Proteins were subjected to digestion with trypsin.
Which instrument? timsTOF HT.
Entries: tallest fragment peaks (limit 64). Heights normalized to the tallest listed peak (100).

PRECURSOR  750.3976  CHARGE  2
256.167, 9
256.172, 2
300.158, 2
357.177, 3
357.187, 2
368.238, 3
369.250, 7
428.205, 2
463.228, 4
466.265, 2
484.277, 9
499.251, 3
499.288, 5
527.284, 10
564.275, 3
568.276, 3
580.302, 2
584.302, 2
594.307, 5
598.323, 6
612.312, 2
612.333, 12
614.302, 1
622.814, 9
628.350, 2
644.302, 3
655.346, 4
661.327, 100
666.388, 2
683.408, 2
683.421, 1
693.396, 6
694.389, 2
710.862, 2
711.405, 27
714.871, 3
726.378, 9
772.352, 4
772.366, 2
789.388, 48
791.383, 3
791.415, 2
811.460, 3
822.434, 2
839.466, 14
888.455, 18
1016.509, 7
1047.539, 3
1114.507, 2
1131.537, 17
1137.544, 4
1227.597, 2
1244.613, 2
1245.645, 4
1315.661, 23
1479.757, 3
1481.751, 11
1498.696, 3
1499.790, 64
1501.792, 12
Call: AIALDQVQPTSNSR, 99%
Modifications: none
Molecular formula: C62H106N20O23
Calculated monoisotopic mass: 1498.7740 Da
Precursor mass error: +4.4 ppm
Matched intensity: 77%
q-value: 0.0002
Precursor neutral mass: 1498.781 Da
Order not fixed by the main ion series: S11-R14
Fragment assignments:
- 256.167: b3
- 357.177: LDQ internal
- 369.250: b4
- 463.228: y4
- 466.265: b5-H2O
- 484.277: b5
- 564.275: y5
- 612.333: b6
- 614.302: y11-NH3^2+
- 622.814: y11^2+
- 644.302: y6-NH3
- 661.327: y6
- 683.408: a7
- 693.396: b7-H2O
- 711.405: b7
- 714.871: y13^2+
- 772.352: y7-NH3
- 789.388: y7
- 822.434: b8-NH3
- 839.466: b8
- 888.455: y8
- 1016.509: y9
- 1114.507: y10-NH3
- 1131.537: y10
- 1227.597: y11-NH3
- 1244.613: y11
- 1315.661: y12
- 1499.790: precursor